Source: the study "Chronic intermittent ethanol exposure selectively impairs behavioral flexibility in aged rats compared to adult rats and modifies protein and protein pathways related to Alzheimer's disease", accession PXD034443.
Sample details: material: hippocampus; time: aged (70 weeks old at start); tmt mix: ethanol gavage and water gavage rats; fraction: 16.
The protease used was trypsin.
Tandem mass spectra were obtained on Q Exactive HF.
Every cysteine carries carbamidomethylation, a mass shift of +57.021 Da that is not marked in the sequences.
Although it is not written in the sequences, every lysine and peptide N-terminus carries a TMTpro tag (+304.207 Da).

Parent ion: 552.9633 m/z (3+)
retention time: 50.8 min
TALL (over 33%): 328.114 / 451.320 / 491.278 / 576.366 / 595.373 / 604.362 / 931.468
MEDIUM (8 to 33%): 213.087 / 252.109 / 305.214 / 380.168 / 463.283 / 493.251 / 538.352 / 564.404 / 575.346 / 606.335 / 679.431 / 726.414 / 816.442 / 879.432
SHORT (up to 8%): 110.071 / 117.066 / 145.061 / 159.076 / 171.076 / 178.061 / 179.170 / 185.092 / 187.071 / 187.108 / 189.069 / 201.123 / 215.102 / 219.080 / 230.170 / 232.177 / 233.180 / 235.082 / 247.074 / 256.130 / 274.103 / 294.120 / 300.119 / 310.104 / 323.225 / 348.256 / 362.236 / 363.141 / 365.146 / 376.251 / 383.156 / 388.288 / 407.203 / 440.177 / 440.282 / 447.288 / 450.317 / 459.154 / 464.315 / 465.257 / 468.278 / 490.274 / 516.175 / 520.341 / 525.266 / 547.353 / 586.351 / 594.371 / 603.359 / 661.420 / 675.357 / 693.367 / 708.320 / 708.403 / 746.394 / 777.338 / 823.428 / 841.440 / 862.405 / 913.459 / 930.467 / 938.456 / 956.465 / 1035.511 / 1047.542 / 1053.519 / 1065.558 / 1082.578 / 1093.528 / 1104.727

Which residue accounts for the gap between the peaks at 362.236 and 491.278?
The observed gap, 129.042, agrees with the residue mass of glutamate (E), 129.043.

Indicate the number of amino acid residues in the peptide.
The peptide is 10 residues long.

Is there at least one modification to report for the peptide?
No, none.

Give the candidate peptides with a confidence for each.
#1 GEIPDDMGSK 99%

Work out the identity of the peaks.
internal GS-CO at 117.066; internal GS at 145.061; internal PD-CO at 185.092; internal MG at 189.069; internal PD at 213.087; internal DM-CO at 219.080; internal DM at 247.074; whole tag at 305.214; internal PDD at 328.114; b1+ at 362.236; y1+ at 451.320; internal PDDM at 459.154; a2+ at 463.283; b2+ at 491.278; internal PDDMG at 516.175; y2-H2O+ at 520.341; y2+ at 538.352; a3+ at 576.366; b3-H2O+ at 586.351; y3+ at 595.373; b3+ at 604.362; y4-H2O+ at 708.403; y4+ at 726.414; b5+ at 816.442; y5-H2O+ at 823.428; y5+ at 841.440; b6-H2O+ at 913.459; b6+ at 931.468; y6-H2O+ at 938.456; y6+ at 956.465; y7-H2O+ at 1035.511; y7+ at 1053.519

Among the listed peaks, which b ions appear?
b1, b2, b3, b5 and b6.

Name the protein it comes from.
Disks large homolog 1 (Dlg1, Q62696), residues 668 to 677.

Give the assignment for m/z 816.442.
The ion b5+ gives the peak at m/z 816.442; it corresponds to the first 5 residues (GEIPD), charge 1+.

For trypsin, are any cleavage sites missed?
No, none.